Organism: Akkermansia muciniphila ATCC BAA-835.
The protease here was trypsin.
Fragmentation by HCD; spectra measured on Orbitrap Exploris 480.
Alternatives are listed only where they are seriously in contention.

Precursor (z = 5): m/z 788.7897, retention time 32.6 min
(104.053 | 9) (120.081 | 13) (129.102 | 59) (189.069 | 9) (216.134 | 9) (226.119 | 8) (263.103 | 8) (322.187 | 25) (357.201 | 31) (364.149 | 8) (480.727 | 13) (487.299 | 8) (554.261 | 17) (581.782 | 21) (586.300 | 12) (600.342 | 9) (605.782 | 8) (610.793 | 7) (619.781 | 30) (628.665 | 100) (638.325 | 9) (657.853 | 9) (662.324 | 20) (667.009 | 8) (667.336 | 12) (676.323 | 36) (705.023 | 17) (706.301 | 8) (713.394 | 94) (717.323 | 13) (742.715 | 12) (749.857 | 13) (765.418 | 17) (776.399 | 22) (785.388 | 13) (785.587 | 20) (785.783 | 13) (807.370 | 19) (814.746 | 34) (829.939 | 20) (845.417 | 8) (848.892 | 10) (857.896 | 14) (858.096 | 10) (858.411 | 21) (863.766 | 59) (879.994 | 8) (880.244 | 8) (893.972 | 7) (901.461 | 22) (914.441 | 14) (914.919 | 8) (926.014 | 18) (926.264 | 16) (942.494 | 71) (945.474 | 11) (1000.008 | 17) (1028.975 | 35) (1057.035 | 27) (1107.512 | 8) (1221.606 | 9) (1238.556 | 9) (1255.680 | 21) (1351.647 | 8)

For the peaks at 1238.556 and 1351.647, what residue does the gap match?
The difference is 113.091, which corresponds to leucine or isoleucine (L/I), residue mass 113.084.

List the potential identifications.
{"MGVKDADKDFMIFDTLNDPQESKDLASSKPELQAR": "99%"}

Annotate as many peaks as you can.
104.053 [M immonium] | 120.081 [F immonium] | 189.069 [b_2] | 216.134 [int. SK] | 226.119 [int. PQ] | 263.103 [int. DF] | 357.201 [y_6++] | 364.149 [int. FDT] | 480.727 [b_9++] | 487.299 [y_4] | 554.261 [b_10++] | 600.342 [y_11++] | 619.781 [b_11++] | 628.665 [y_17+++] | 657.853 [y_12++] | 667.009 [y_18+++] | 676.323 [b_12++] | 705.023 [y_19+++] | 713.394 [y_6] | 717.323 [b_7] | 742.715 [y_20+++] | 749.857 [b_13++] | 765.418 [y_14++] | 776.399 [y_21+++] | 785.388 [p-NH3^5] | 785.587 [p-NH3^5 iso1] | 785.783 [p-NH3^5 iso2] | 807.370 [b_14++] | 814.746 [y_22+++] | 829.939 [y_15++] | 845.417 [b_8] | 848.892 [b_15-H2O++] | 857.896 [b_15++] | 863.766 [y_23+++] | 893.972 [y_16++] | 901.461 [y_24+++] | 914.441 [b_16++] | 942.494 [y_17++] | 1000.008 [y_18++] | 1028.975 [b_18++] | 1057.035 [y_19++] | 1107.512 [b_10] | 1221.606 [y_22++] | 1238.556 [b_11] | 1351.647 [b_12]